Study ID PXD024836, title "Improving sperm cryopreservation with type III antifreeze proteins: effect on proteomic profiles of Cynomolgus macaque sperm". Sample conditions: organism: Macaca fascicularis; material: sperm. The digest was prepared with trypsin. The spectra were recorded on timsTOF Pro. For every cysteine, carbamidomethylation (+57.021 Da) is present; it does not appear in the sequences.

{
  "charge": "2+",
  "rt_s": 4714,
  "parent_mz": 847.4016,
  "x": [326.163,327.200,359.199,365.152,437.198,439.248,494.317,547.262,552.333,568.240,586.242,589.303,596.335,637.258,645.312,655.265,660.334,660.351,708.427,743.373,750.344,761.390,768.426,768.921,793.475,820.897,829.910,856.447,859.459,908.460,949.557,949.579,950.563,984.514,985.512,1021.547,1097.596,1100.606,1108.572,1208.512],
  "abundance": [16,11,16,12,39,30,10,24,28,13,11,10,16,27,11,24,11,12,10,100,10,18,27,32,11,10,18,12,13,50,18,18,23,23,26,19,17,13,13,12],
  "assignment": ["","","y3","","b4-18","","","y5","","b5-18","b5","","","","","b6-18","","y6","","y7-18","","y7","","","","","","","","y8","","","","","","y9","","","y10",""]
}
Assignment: EPLDMSLFTLMGSPR (prob. 0.90)
Modifications: none
Formula: C74H120N18O23S2
Monoisotopic mass: 1692.8215 Da
Share of listed intensity explained: 42%
Neutral mass: 1692.789 Da
Stretches of unproven order: E1-M5, M11-G12, S13-R15